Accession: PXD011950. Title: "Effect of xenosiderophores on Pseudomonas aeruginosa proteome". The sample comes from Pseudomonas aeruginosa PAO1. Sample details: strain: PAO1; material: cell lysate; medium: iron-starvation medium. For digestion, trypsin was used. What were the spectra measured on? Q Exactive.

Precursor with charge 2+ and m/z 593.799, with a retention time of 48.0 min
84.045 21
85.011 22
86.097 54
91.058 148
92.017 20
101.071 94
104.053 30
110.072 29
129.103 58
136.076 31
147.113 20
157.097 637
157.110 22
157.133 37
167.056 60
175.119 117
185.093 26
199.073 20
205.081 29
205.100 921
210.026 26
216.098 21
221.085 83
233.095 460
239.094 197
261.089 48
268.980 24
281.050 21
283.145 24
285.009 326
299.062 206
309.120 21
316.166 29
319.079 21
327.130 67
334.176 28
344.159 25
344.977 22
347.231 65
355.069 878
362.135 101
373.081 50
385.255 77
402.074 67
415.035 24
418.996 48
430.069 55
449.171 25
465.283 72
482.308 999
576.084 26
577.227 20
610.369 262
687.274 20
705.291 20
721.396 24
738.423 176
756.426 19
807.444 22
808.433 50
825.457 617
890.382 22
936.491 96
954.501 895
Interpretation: TMESQQPPIR
How sure: 99%
Modified residues: none
Calculated mass: 1185.5812 Da
Intensity explained: 60%
Bonds covered: 7 of 9
Source protein: Phenylalanine--tRNA ligase alpha subunit (pheS, Q9I0A3)
Location: 177-186
Neutral mass: 1185.583 Da
Order taken from the database: T1-M2, P8-I9
Fragment annotation:
mz,ion
84.045,imm E-H2O
86.097,imm L/I
101.071,imm Q
104.053,imm M
157.110,y1-H2O
175.119,y1
205.100,a2
216.098,SQ internal
233.095,b2
261.089,ME internal
344.159,SQQ internal
362.135,b3
385.255,y3
449.171,b4
465.283,y4-NH3
482.308,y4
577.227,b5
610.369,y5
687.274,b6-H2O
705.291,b6
721.396,y6-NH3
738.423,y6
807.444,y7-H2O
808.433,y7-NH3
825.457,y7
936.491,y8-H2O
954.501,y8